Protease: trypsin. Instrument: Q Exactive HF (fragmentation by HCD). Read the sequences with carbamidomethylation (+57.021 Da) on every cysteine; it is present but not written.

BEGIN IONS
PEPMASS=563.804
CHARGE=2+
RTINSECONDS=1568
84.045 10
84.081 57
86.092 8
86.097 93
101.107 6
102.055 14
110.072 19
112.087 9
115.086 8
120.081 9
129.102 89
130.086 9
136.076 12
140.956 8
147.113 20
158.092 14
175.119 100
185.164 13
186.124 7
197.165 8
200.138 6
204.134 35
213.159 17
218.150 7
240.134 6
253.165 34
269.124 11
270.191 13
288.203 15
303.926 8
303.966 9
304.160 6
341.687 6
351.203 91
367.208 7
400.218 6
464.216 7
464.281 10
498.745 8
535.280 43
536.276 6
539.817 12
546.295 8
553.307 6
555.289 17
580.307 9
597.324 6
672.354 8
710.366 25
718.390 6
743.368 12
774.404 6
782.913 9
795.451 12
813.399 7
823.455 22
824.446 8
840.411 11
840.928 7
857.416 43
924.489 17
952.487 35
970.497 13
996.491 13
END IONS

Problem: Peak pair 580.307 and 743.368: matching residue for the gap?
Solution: A gap of 163.061 fits tyrosine (Y), residue mass 163.063.

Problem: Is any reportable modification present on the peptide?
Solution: No modifications to list.

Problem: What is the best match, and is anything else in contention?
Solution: IRNYYLER
Certainty: 99%
Other possibilities: none found

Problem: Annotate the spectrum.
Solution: y1 175.119, imm L/I 86.097, y6 857.416, b7 952.487, b2-NH3 253.165, b5 710.366, b6 823.455, parent-NH3++ 555.289, a7 924.489, imm E 102.055, y1-NH3 158.092, b2 270.191, y7-NH3 996.491, a6 795.451, imm Y 136.076, y5 743.368, imm E-H2O 84.045, imm R-NH3 112.087, y4 580.307, y7-NH3++ 498.745, b3-NH3 367.208, y2 304.160, y3-NH3 400.218

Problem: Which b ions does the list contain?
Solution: b2, b5, b6 and b7.

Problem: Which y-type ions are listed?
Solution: y1, y2, y4, y5 and y6.

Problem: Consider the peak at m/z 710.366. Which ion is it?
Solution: m/z 710.366 is labelled b5, which refers to the first 5 residues (IRNYY), charge 1+.

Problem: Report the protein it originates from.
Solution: Titin (Ttn, A2ASS6), residues 32645 to 32652.